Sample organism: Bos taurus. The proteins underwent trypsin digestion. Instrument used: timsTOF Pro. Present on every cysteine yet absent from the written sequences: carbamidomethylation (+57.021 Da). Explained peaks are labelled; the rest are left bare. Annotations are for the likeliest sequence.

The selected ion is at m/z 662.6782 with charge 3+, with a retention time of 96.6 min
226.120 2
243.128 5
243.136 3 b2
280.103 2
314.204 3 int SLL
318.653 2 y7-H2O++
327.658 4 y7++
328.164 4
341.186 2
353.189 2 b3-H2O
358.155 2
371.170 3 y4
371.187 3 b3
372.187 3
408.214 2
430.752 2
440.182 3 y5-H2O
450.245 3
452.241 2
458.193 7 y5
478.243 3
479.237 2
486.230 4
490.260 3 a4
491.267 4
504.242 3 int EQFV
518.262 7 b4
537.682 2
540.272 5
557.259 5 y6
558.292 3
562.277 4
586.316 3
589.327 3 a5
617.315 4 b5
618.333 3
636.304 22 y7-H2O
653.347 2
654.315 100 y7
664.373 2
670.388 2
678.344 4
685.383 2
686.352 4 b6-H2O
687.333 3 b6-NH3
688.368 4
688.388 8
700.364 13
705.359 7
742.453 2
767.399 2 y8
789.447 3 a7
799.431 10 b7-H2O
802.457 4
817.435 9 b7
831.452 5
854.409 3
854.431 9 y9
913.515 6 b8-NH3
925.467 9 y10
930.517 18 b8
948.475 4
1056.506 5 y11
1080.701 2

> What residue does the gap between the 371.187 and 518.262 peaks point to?
Gap 147.075: phenylalanine (F), residue mass 147.068.

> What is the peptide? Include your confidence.
LEQFVSLLMASIPVSGHTG
Confidence: 0.99

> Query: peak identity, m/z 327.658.
You are looking at y7++ at m/z 327.658, which corresponds to the last 7 residues (PVSGHTG), charge 2+.